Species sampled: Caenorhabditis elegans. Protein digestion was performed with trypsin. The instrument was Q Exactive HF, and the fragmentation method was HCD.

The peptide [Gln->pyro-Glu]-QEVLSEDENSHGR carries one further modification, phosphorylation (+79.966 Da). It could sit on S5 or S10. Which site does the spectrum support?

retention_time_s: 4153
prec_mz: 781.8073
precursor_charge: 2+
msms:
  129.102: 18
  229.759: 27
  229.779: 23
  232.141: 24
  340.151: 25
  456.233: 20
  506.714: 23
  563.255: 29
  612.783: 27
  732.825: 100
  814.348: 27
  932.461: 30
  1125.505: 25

The modification is located at S5, i.e. [Gln->pyro-Glu]-QEVLS[Phospho]EDENSHGR. The assignment to S5 agrees with y4 at 456.233 and y7 at 814.348, while the assignment to S10 does not.

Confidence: strong, 95%
Explained peaks:
mz,ion
232.141,y2
456.233,y4
814.348,y7
340.151,b3
506.714,y9-H3PO4++
1125.505,y10-H3PO4
563.255,y10-H3PO4++
612.783,y11-H3PO4++
732.825,precursor-H3PO4++